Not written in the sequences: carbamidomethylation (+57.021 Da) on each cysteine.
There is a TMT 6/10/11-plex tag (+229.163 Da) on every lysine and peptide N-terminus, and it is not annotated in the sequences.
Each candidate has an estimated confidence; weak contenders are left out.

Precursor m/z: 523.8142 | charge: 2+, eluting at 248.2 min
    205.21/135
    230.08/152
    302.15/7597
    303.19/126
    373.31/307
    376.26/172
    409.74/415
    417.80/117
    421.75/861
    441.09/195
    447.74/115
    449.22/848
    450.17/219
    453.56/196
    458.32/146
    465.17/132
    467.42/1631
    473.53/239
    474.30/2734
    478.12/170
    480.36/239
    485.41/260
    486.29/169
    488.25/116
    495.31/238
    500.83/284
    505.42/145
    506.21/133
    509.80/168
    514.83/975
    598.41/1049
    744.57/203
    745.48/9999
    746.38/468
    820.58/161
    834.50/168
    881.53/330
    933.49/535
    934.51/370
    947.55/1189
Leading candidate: GVVLFPW
Assignment confidence: 0.90
Monoisotopic mass: 1045.6163 Da
Matched intensity: 68%
Cleavages seen: 3 of 6
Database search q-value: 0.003
Taxon: Rattus norvegicus
Precursor neutral mass: 1045.614 Da
Residues the ladder does not order: G1-V3, P6-W7
Fragment ions:
302.15: y(2)
449.22: y(3)
450.17: y(3) M+1
467.42: b(3)-H2O
485.41: b(3)
514.83: prec-H2O++
598.41: b(4)
745.48: b(5)
746.38: b(5) M+1

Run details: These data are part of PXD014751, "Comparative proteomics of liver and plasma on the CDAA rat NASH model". Organism of origin: Rattus norvegicus. Liver homogenised, or plasma depleted of six abundant proteins; SDS denaturation, TCEP/iodoacetamide, acetone precipitation, trypsin/LysC digest, TMT labelling, high-pH reversed-phase fractionation into 8 fractions; nanoLC C18 75 cm, Orbitrap Fusion Lumos SPS-MS3. Conditions of this sample: strain: Han Wistar (RjHan:WI); time: 12 weeks on diet; diet: CDAA and CSAA animals mixed in one TMT plex. Digestion protease: trypsin. These are CID spectra acquired on Orbitrap Fusion Lumos. Fragment tolerance: 0.5 m/z.